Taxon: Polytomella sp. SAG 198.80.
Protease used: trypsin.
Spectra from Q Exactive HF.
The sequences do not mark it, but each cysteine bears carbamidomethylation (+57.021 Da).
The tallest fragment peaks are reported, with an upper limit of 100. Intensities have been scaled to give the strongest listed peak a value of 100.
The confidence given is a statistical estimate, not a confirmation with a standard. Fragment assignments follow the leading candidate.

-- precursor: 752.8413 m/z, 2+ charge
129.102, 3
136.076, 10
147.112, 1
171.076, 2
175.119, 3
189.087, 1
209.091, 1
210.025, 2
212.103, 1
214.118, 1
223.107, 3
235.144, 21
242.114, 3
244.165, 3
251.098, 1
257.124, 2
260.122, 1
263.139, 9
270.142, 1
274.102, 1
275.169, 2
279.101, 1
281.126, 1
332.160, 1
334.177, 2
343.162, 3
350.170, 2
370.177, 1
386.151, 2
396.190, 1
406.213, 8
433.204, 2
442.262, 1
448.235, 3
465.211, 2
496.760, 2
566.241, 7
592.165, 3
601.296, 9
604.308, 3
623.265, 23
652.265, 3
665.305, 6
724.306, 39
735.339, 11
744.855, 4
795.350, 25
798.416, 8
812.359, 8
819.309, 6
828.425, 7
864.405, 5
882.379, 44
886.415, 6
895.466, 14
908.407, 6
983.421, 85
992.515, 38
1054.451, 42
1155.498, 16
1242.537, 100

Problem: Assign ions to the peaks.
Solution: y_1 +K 147.11; y_3 +GA 275.17; y_4 +M 406.21; y_5 +C 566.24; y_6 +G 623.27; y_7 +T 724.31; y_8 +A 795.35; y_9 +S 882.38; y_10 +T 983.42; y_11 +A 1054.45; y_12 +T 1155.50; y_13 +S 1242.54; b_2 +YV 263.14; b_3 +S 350.17; y_1-H2O 129.10; b_3-H2O 332.16; b_4-H2O 433.20; b_9-H2O 864.41; a_2 235.14; int. ST-H2O 171.08; int. ST 189.09; int. STA-H2O 242.11; int. STA 260.12; imm. Y 136.08

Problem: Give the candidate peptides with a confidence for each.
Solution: YVSTATSATGCMGAK (prob. 99%)